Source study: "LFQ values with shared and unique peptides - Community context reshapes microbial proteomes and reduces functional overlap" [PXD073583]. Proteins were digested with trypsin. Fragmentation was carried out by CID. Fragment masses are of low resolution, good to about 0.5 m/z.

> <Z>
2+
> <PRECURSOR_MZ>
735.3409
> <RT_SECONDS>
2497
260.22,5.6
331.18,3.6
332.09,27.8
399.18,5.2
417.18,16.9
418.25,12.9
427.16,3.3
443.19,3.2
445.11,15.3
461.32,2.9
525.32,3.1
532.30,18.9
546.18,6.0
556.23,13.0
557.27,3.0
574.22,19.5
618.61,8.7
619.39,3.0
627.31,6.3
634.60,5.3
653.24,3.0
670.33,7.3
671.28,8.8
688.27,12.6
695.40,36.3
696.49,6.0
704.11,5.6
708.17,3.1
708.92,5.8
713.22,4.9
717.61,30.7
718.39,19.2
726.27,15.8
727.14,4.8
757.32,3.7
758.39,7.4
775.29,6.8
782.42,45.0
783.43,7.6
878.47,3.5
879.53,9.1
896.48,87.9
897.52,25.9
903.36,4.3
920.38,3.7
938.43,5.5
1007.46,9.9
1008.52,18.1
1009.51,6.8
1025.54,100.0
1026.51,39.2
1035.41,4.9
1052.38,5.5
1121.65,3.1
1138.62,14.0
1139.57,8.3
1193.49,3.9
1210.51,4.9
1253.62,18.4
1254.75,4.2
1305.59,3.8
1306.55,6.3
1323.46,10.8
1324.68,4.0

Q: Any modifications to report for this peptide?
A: None to report.

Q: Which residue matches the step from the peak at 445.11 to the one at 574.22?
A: Observed difference: 129.11. Matching residue: glutamate (E). Residue mass: 129.04.

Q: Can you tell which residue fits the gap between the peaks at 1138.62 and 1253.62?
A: The two peaks differ by 115.00; this matches aspartate (D), residue mass 115.03.

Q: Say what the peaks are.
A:
mz,ion
260.22,y2+
331.18,y3+
418.25,y4+
532.30,y5+
695.40,y6+
782.42,y7+
896.48,y8+
1025.54,y9+
1138.62,y10+
1253.62,y11+
627.31,y11++
332.09,b3+
445.11,b4+
574.22,b5+
688.27,b6+
775.29,b7+
938.43,b8+
1052.38,b9+
1210.51,b11+
1323.46,b12+
878.47,y8-H2O+
1007.46,y9-H2O+
1008.52,y9-NH3+
427.16,b4-H2O+
556.23,b5-H2O+
670.33,b6-H2O+
671.28,b6-NH3+
757.32,b7-H2O+
758.39,b7-NH3+
920.38,b8-H2O+
1035.41,b9-NH3+
1193.49,b11-NH3+
1305.59,b12-H2O+
1306.55,b12-NH3+
417.18,a4+
546.18,a5+
726.27,parent-H2O++
557.27,b5-H2O+ iso1
696.49,y6+ iso1
783.43,y7+ iso1
897.52,y8+ iso1
1009.51,y9-NH3+ iso1
1026.51,y9+ iso1
1139.57,y10+ iso1
1254.75,y11+ iso1

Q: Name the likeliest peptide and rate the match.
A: TDDIENSYNSALK - 99%

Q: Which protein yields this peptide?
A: Anthranilate synthase component 1 (trpE, A0A1M5W621, Butyrivibrio fibrisolvens), residues 178 to 190.